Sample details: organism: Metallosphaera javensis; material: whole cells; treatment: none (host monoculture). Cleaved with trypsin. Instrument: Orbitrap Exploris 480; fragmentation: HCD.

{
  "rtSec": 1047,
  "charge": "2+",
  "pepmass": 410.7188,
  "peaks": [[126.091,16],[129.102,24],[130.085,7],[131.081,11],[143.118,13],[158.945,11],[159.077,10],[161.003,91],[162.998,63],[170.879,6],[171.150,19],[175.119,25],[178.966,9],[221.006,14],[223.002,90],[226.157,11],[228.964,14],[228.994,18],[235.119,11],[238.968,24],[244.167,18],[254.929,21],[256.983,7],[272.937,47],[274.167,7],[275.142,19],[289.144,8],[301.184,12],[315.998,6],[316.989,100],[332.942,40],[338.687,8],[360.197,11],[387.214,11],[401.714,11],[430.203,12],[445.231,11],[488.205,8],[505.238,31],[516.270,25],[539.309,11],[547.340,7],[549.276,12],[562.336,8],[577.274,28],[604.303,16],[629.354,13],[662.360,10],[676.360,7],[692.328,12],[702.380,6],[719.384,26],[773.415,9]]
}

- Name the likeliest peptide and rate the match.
  TGDRFPK
Estimated confidence: firm
Also possible: none found

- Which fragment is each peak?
  244.167 is y2 | 547.340 is y4 | 274.167 is y4^2 | 662.360 is y5 | 719.384 is y6 | 360.197 is y6^2 | 159.077 is b2 | 430.203 is b4 | 577.274 is b5 | 289.144 is b5^2 | 129.102 is y1-H2O | 130.085 is y1-NH3 | 226.157 is y2-H2O | 131.081 is a2 | 549.276 is a5 | 401.714 is p-H2O^2

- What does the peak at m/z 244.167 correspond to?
  m/z 244.167 is due to y2, that is, the last 2 residues (PK), charge 1+.

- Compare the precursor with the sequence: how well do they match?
  The calculated m/z equals 410.7192; accordingly, the error equals -1.0 ppm.

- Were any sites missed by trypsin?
  n = 1; after R4.

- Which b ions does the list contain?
  b2, b4 and b5.